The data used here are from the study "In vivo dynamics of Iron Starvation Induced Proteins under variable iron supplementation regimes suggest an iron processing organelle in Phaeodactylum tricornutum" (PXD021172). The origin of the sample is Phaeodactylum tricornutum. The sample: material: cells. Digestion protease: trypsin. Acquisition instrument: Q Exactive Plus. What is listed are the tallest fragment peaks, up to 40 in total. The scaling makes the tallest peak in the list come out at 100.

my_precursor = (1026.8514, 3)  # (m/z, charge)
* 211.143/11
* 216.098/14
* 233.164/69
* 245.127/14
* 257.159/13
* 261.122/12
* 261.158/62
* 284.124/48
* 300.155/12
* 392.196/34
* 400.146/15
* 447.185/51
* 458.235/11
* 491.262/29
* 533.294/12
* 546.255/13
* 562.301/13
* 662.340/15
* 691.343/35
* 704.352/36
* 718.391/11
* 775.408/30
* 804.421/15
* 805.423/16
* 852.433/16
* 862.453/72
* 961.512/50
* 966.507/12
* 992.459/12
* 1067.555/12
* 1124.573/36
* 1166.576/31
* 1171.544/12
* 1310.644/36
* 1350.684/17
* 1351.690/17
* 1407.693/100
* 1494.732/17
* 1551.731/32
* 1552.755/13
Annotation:
mz,ion
533.294,y4
662.340,y5
775.408,y6
862.453,y7
961.512,y8
1124.573,y9
1310.644,y11
1407.693,y12
704.352,y12++
1494.732,y13
1551.731,y14
261.158,b2
966.507,b8
1166.576,b10
458.235,b4-H2O
233.164,a2
216.098,int(SQ)
245.127,int(PF)
284.124,int(PGE)
300.155,int(VAE)
392.196,int(PFF)
447.185,int(PGEY)
491.262,int(PFFV)
546.255,int(PGEYV)
562.301,int(PFFVA)
691.343,int(PFFVAE)
Peptide call: FLSQPFFVAEIFTGSPGEYVSLED[Carbamidomethyl]TIK (65%); something else (35%)
Precursor neutral mass: 3077.532 Da